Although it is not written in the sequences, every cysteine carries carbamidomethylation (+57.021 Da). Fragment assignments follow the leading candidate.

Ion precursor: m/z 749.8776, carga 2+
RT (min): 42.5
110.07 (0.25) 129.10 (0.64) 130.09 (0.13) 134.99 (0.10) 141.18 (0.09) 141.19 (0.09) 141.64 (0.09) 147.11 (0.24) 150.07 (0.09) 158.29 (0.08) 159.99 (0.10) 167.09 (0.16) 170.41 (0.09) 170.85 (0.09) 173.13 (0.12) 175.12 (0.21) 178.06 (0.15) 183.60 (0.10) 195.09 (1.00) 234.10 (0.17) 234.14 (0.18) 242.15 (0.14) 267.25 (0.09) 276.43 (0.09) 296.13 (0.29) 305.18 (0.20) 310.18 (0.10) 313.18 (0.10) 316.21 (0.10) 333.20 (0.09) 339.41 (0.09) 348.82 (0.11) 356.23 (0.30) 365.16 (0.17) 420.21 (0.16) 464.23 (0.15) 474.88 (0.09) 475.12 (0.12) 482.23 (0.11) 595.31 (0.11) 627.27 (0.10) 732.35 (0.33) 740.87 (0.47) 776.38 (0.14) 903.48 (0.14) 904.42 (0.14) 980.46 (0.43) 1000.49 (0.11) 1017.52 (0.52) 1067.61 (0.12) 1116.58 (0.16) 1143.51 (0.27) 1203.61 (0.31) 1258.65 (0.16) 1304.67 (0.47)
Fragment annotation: 147.11 y1, 234.14 y2, 305.18 y3, 420.21 y4, 776.38 y7, 904.42 y8, 1017.52 y9, 1116.58 y10, 1203.61 y11, 1304.67 y12, 195.09 b2, 296.13 b3, 482.23 b5, 595.31 b6, 129.10 y1-H2O, 130.09 y1-NH3, 1000.49 y9-NH3, 365.16 b4-H2O, 464.23 b5-H2O, 167.09 a2, 740.87 parent-H2O(2+), 242.15 int LQ, 110.07 imm H
Potential peptides:
- GHTSVLQDQLDASK 99%
PTMs: none | Formula: C62H103N19O24 | Monoisotopic mass: 1497.7423 Da | Backbone bonds with an ion: 10 of 13 | Protein's organism: Marchantia polymorpha | Observed mass: 1497.741 Da

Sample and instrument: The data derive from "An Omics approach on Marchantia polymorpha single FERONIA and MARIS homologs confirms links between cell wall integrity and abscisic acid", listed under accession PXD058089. The sample analysed here came from Marchantia polymorpha. Recorded for this sample: run type: fraction series; material: thallus with rhizoids; pooled conditions: Tak-1, Tak-2, Mpfer-1, Mpmri-1; extract: strong cation exchange fractionation; fraction: SCX fraction 7. Digestion of the proteins employed trypsin. MS/MS on Q Exactive Plus, fragmentation by HCD.